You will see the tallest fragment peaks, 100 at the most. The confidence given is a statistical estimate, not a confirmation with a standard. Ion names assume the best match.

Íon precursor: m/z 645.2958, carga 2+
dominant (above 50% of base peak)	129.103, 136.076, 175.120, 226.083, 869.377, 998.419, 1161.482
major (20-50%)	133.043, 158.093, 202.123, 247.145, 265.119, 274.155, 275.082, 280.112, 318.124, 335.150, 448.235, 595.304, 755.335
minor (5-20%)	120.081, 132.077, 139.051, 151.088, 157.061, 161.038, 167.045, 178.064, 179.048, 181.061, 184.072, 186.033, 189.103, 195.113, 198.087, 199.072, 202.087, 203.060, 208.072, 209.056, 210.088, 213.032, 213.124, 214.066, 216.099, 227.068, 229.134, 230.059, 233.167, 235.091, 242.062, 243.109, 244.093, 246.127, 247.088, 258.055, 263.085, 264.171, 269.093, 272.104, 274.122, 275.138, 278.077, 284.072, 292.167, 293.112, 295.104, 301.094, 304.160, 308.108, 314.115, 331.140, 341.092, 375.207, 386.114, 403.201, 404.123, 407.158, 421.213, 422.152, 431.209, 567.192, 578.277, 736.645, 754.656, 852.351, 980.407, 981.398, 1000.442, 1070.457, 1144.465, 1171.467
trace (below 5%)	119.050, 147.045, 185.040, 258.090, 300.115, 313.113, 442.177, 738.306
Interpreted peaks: [(175.120, "y(1) +R"), (335.150, "y(2) +C(+57.02)"), (448.235, "y(3) +L"), (595.304, "y(4) +F"), (755.335, "y(5) +C(+57.02)"), (869.377, "y(6) +N"), (998.419, "y(7) +E"), (1161.482, "y(8) +Y"), (292.167, "b(2) +KY"), (421.213, "b(3) +E"), (158.093, "y(1)-17"), (318.124, "y(2)-17"), (431.209, "y(3)-17"), (578.277, "y(4)-17"), (738.306, "y(5)-17"), (852.351, "y(6)-17"), (980.407, "y(7)-18"), (981.398, "y(7)-17"), (1144.465, "y(8)-17"), (274.155, "b(2)-18"), (275.138, "b(2)-17"), (403.201, "b(3)-18"), (264.171, "a(2)"), (216.099, "int. EN-28"), (226.083, "int. EN-18"), (244.093, "int. EN"), (246.127, "int. LC(+57.02)-28"), (247.088, "int. NC(+57.02)-28"), (265.119, "int. YE-28"), (274.122, "int. LC(+57.02)"), (275.082, "int. NC(+57.02)"), (280.112, "int. C(+57.02)F-28"), (293.112, "int. YE"), (308.108, "int. C(+57.02)F"), (386.114, "int. ENC(+57.02)-18"), (404.123, "int. ENC(+57.02)"), (407.158, "int. YEN"), (422.152, "int. NC(+57.02)F"), (567.192, "int. YENC(+57.02)"), (120.081, "imm F"), (133.043, "imm C(cam)"), (136.076, "imm Y")]
Best match: KYENC(+57.02)FLC(+57.02)R
Conf.: 0.99
Elemental formula: C55H84N16O16S2
Calculated mass: 1288.5693 Da
Mass error: +6.0 ppm
Cleavages seen: 8 of 8
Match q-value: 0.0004
Protein: phosphoenolpyruvate carboxykinase (GTP) (MGAL_10B018446, A0A8B6CG53)
Location: 92-100
Organism: Mytilus galloprovincialis
Precursor neutral mass: 1288.577 Da
Stretches of unproven order: none

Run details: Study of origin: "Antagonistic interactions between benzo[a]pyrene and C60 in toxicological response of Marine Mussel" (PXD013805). The sample derives from Mytilus galloprovincialis. The sample: material: digestive gland. Enzyme: trypsin. Run on LTQ Orbitrap Velos.